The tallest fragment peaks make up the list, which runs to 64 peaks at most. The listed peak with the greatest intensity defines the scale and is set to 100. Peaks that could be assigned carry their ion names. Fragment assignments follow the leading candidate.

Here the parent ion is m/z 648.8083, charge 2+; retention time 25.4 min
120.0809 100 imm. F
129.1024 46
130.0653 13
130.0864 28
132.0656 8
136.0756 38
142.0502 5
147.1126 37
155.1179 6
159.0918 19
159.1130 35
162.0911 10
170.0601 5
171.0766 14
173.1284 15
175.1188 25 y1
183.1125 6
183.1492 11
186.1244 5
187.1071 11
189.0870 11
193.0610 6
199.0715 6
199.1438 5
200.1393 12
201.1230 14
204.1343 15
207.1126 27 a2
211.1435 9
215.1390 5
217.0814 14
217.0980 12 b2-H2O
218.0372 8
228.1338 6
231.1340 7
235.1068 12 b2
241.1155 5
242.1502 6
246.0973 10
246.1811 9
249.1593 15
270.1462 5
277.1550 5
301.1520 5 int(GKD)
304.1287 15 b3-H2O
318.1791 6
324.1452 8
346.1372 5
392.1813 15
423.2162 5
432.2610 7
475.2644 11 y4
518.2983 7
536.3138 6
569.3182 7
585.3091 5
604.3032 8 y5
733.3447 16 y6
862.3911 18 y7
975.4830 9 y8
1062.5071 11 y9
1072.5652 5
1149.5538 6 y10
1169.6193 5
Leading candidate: FSSLEEEGKDR
Reliability: confident, 99%
Could also be: none
Modified residues: none | Precursor error: +2.1 ppm | Explained intensity: 33% | Backbone bonds with an ion: 8 of 10 | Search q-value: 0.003 | Residues whose order the peaks leave open: G8-D10

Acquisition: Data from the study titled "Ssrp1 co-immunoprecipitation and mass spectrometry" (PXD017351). Taxonomy: Mus musculus. Recorded for this sample: strain: E14 embryonic stem cells; material: cells; treatment: bait: 3HA-Ssrp1; extract: anti-HA immunoprecipitation. The protease used was trypsin. These are HCD spectra acquired on Q Exactive.